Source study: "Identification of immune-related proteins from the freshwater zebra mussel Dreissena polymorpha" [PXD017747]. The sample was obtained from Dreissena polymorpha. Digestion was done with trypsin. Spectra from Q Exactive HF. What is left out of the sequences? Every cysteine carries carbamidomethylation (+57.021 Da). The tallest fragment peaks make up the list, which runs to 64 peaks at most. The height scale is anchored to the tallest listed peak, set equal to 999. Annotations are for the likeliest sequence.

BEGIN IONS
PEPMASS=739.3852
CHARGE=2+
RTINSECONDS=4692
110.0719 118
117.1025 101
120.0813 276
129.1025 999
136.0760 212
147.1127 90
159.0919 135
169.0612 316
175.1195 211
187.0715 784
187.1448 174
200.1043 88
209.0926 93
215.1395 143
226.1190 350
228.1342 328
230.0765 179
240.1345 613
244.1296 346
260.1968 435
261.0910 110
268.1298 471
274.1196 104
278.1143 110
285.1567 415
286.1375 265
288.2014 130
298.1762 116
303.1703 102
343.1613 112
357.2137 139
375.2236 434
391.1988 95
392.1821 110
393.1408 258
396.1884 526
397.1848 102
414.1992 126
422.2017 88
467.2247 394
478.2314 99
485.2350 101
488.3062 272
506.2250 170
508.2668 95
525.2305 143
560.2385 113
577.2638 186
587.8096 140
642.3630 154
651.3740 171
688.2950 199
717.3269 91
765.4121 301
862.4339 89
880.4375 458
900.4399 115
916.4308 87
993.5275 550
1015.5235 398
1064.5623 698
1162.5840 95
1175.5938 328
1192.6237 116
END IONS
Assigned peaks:
260.1968 y2
375.2236 y3
488.3062 y4
651.3740 y5
765.4121 y6
880.4375 y7
993.5275 y8
1064.5623 y9
1192.6237 y10
187.0715 b2
286.1375 b3
414.1992 b4
485.2350 b5
357.2137 y3-H2O
862.4339 y7-H2O
1175.5938 y10-NH3
587.8096 y10-H2O^2
169.0612 b2-H2O
268.1298 b3-H2O
396.1884 b4-H2O
467.2247 b5-H2O
200.1043 int(QA)
228.1342 int(VQ)
230.0765 int(DN)
244.1296 int(DK)
278.1143 int(NY)
285.1567 int(GVQ)
343.1613 int(LDN)
391.1988 int(NYL)
392.1821 int(YLD)
393.1408 int(DNY)
506.2250 int(LDNY)
136.0760 imm Y
Top candidate: EGVQALDNYLDKL
Confidence: 90%
Molecular formula: C65H104N16O23 | Mass error: +6.6 ppm | Matched intensity: 62% | Cleavages seen: 10 of 12 | Neutral mass: 1476.756 Da